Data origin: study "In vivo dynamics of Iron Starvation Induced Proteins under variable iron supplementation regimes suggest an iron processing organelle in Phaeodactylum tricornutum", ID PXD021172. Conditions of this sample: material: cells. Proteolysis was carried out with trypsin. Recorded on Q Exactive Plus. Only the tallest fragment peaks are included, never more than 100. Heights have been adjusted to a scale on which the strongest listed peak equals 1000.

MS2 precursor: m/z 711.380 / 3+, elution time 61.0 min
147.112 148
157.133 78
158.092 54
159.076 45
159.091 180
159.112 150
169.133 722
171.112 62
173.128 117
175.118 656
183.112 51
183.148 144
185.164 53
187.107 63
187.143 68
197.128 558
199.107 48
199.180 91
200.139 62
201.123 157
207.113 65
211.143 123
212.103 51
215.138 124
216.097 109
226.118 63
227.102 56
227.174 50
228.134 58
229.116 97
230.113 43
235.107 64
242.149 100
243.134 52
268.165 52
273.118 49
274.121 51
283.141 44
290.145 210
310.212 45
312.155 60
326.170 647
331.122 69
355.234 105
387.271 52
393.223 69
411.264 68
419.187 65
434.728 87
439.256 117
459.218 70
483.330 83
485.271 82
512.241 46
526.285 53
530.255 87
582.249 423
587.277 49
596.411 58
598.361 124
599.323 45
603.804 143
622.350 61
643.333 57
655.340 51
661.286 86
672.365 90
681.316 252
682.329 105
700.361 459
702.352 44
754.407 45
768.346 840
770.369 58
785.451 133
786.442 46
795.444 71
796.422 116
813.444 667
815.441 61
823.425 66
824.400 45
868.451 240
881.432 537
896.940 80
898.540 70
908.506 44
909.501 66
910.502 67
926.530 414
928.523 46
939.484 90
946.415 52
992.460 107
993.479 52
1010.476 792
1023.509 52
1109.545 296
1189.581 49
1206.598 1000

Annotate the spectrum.
175.118 y1, 290.145 y2, 419.187 y3, 582.249 y4, 681.316 y5, 768.346 y6, 881.432 y7, 1010.476 y8, 1109.545 y9, 1206.598 y10, 603.804 y10++, 216.097 b2, 331.122 b3, 459.218 b4, 230.113 b4++, 530.255 b5, 587.277 b6, 700.361 b7, 813.444 b8, 926.530 b9, 158.092 y1-NH3, 273.118 y2-NH3, 992.460 y8-H2O, 512.241 b5-H2O, 796.422 b8-NH3, 909.501 b9-NH3, 672.365 a7, 785.451 a8, 159.112 SV-CO internal, 169.133 PV-CO internal, 171.112 GL internal, 173.128 IS-CO internal, 183.112 IS-H2O internal, 183.148 IP-CO internal, 187.107 SV internal, 197.128 PV internal, 199.180 LI-CO internal, 200.139 KA internal, 201.123 IS internal, 211.143 IP internal, 215.138 EI-CO internal, 227.174 LI internal, 229.116 VE internal, 242.149 AGL internal, 243.134 EI internal, 310.212 IPV internal, 326.170 PVE internal, 355.234 AGLI internal, 439.256 IPVE internal, 526.285 PVEIS internal, 910.502 b9-NH3 isotope

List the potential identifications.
{"TNDKAGLIIPVEISVYEDR": "high"}

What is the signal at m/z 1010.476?
Ion: y8. m/z: 1010.476. Corresponds to the last 8 residues (EISVYEDR), charge 1+.

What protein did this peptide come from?
Large ribosomal subunit protein uL11c (rpl11, A0T0C2), residues 46 to 64.

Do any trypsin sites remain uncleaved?
Missed sites: 1, after K4.

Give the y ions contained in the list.
y1, y2, y3, y4, y5, y6, y7, y8, y9 and y10.